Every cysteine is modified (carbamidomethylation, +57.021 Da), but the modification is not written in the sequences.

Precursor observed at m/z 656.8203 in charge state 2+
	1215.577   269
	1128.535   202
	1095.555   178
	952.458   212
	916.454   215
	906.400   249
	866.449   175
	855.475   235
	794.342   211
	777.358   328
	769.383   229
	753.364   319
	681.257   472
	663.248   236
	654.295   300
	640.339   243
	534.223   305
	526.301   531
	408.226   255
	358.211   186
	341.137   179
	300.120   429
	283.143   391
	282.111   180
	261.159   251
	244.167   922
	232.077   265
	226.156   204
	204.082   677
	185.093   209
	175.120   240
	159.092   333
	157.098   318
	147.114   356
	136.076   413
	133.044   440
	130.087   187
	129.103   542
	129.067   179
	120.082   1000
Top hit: PSDFLVCSYPK, secure
Elemental formula: C60H89N13O18S
Neutral mass: 1311.626 Da
Order not fixed by the main ion series: C7-S8
Explained peaks: 120.082 immonium F, 129.103 y1-H2O, 130.087 y1-NH3, 133.044 immonium C(cam), 136.076 immonium Y, 147.114 y1, 157.098 a2, 185.093 b2, 226.156 y2-H2O, 244.167 y2, 261.159 int(FL), 282.111 b3-H2O, 300.120 b3, 654.295 y5, 753.364 y6, 866.449 y7, 906.400 b8, 1128.535 y9, 1215.577 y10

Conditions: Organism of origin: Arabidopsis thaliana. Recorded for this sample: strain: Col-0; genotype: wild type; material: seedlings (cotyledons); treatment: lincomycin; time: 6 days after sowing; extract: soluble protein fraction. Proteins were cut into peptides with trypsin. The data come from Q Exactive.